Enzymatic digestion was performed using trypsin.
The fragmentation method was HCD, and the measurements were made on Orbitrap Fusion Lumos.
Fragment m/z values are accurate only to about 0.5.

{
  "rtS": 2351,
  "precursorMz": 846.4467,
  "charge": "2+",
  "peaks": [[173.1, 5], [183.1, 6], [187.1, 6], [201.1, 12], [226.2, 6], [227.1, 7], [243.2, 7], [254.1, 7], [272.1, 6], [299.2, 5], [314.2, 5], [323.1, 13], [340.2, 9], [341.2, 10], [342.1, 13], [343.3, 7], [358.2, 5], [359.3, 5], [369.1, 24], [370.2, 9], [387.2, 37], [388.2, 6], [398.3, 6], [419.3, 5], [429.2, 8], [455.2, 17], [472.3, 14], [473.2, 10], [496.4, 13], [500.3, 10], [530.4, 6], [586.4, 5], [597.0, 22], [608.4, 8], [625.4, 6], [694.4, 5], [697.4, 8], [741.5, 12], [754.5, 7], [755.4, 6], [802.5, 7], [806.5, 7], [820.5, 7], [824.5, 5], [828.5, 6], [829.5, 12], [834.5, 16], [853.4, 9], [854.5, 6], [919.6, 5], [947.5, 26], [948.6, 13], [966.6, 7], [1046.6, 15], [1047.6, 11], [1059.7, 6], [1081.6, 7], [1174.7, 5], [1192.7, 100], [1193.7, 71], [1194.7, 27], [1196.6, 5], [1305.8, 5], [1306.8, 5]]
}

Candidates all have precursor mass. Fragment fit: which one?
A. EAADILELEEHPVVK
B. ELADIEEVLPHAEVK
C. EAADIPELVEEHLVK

Which one? C, EAADIPELVEEHLVK.

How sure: 99%
Fragment assignments:
173.1	a2
183.1	b2-H2O
201.1	b2
254.1	b3-H2O
272.1	b3
359.3	y3
369.1	b4-H2O
370.2	b4-H2O iso1
387.2	b4
388.2	b4 iso1
472.3	a5
496.4	y4
500.3	b5
597.0	y10^2
608.4	y5-NH3
625.4	y5
754.5	y6
853.4	y7
854.5	y7 iso1
966.6	y8
1174.7	y10-H2O
1192.7	y10
1193.7	y10 iso1
1196.6	b11
1305.8	y11
1306.8	y11 iso1